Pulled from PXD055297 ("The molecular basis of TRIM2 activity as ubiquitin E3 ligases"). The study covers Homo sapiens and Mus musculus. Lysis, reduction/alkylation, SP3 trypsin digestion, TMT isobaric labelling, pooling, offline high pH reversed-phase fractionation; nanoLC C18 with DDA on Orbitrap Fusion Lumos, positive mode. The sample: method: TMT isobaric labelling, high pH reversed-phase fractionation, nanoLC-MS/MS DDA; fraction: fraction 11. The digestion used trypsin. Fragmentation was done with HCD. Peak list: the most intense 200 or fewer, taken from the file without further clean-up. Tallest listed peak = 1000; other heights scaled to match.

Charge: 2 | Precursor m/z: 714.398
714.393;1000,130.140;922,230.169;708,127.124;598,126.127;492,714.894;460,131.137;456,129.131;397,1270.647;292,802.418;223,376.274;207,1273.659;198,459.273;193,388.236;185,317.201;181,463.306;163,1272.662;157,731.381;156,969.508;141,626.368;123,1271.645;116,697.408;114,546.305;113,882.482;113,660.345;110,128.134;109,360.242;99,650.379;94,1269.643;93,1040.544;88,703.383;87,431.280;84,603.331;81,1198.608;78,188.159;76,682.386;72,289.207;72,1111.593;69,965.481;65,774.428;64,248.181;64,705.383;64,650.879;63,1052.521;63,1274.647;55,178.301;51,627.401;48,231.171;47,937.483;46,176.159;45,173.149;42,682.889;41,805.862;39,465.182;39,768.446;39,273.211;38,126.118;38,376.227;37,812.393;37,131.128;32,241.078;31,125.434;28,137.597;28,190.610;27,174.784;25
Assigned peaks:
ion	m/z
tag reporter	126.118
tag reporter	126.127
tag reporter	127.124
tag reporter	128.134
tag reporter	129.131
tag reporter	130.140
tag reporter	131.137
intact tag	230.169
intact tag M+1	231.171
a1	289.207
b1	317.201
a2	360.242
y1	376.274
b2	388.236
a3	431.280
b3	459.273
y2	463.306
b4	546.305
b5	603.331
y3	626.368
b6	660.345
y4	697.408
precursor-18^2+	705.383
precursor^2+	714.393
precursor^2+ M+1	714.894
b7	731.381
y5	768.446
a8	774.428
b8	802.418
y7	882.482
a9	937.483
b9	965.481
y8	969.508
y9	1040.544
b10	1052.521
y10	1111.593
Likeliest peptide: (tmt)-SAASGGAAYSK(tmt) - high
PTMs: a TMT 6/10/11-plex tag on the N-terminus and a TMT 6/10/11-plex tag on K11; Elemental formula: C56[13C]8H104N14[15N]2O20; Matched intensity: 80%; Taxon: Mus musculus; Measured neutral mass: 1426.781 Da; Residues whose order the peaks leave open: none